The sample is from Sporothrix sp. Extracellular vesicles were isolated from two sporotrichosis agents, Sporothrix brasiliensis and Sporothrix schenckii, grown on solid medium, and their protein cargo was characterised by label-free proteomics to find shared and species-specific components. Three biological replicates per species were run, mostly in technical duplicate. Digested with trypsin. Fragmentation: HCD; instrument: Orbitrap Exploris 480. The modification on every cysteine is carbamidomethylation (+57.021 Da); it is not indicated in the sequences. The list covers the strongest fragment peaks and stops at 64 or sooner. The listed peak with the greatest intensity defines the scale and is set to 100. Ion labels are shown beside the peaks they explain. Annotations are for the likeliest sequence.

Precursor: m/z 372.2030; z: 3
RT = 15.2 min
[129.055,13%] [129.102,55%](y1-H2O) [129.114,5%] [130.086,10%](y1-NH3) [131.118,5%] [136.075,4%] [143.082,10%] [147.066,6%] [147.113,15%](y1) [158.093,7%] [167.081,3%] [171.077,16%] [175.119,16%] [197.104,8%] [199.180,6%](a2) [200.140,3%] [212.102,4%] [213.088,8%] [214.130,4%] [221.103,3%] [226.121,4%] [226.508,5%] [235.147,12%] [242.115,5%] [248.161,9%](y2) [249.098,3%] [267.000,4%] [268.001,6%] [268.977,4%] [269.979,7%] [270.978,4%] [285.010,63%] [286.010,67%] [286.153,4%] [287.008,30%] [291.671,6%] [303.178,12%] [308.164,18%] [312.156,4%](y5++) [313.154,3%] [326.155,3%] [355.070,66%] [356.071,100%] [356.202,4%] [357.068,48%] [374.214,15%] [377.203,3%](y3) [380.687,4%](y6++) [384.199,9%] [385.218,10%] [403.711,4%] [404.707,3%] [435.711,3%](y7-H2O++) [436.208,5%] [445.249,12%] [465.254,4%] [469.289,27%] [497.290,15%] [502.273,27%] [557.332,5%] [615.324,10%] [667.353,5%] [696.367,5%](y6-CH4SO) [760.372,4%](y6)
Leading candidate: ILQHM(ox)VETK
Estimated probability: 90%
PTMs: oxidation on M5
Calculated monoisotopic mass: 1113.5852 Da
Mass error: +1.7 ppm
Share of listed intensity explained: 14%
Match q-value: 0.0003